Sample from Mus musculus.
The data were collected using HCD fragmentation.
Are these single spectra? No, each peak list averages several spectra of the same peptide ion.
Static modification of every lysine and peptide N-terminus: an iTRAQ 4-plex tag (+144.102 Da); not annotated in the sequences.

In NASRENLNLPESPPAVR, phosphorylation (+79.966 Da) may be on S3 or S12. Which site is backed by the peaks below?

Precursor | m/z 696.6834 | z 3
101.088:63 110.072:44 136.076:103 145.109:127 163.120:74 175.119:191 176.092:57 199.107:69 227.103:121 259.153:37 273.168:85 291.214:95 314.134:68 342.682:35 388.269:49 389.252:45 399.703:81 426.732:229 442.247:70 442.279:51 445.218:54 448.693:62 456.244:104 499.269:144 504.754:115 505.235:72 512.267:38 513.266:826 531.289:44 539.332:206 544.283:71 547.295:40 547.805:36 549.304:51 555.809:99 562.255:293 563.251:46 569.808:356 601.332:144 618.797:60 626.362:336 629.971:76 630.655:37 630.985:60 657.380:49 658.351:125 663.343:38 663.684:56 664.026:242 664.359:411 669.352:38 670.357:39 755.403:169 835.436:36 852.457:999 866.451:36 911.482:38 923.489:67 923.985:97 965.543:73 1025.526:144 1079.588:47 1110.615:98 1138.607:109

On the basis of b(8)++ at 562.255, y(6) at 626.362 and y(8) at 852.457, the site that fits is S3, not S12. With the modification at S3, the peptide reads NAS(ph)RENLNLPESPPAVR.

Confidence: 0.99
Labelled peaks:
175.119  y(1)
442.279  y(4)
539.332  y(5)
626.362  y(6)
755.403  y(7)
852.457  y(8)
426.732  y(8)++
965.543  y(9)
1079.588  y(10)
259.153  b(1)
448.693  b(6)++
505.235  b(7)++
562.255  b(8)++
618.797  b(9)++
835.436  y(8)-NH3
531.289  y(10)-H2O++
866.451  y(16)-H3PO4++
342.682  b(5)-H3PO4++
399.703  b(6)-H3PO4++
911.482  b(7)-H3PO4
456.244  b(7)-H3PO4++
1025.526  b(8)-H3PO4
513.266  b(8)-H3PO4++
1138.607  b(9)-H3PO4
569.808  b(9)-H3PO4++
664.026  prec-H3PO4+++
199.107  internal-PE-CO
227.103  internal-PE
314.134  internal-PES
145.109  intact tag
664.359  prec-H3PO4+++ M+1